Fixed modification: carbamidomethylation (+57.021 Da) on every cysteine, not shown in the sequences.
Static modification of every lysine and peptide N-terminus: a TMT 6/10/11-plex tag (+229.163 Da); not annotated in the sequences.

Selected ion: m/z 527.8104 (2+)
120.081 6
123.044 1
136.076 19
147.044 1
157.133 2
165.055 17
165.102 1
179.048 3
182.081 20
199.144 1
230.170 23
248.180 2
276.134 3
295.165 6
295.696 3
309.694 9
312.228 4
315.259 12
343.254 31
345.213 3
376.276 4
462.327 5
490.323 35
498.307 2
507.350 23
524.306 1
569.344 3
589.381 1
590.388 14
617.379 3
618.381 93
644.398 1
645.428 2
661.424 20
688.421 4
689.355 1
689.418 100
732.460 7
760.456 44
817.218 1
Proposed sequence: IFQAALY
Assignment confidence: 0.99
Monoisotopic mass: 1053.6062 Da; Matched intensity: 83%; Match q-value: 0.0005; Neutral mass: 1053.606 Da; Order not shown by the fragments: none
Assignments: [(120.081, "imm. F"), (136.076, "imm. Y"), (182.081, "y1"), (230.170, "whole tag"), (276.134, "internal-FQ"), (295.165, "y2"), (315.259, "a1"), (343.254, "b1"), (462.327, "a2"), (490.323, "b2"), (590.388, "a3"), (618.381, "b3"), (661.424, "a4"), (689.418, "b4"), (732.460, "a5"), (760.456, "b5")]

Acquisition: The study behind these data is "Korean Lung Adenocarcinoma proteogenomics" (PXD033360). The analysed material came from Homo sapiens. Sample conditions: material: lung tissue; clinical group: never-smoker lung adenocarcinoma without EGFR or ALK alteration; extract: tryptic peptides, high-pH reversed-phase fraction, global proteome; fraction: 22. Proteins were proteolysed with trypsin. Spectra were acquired by HCD fragmentation; the instrument was Q Exactive.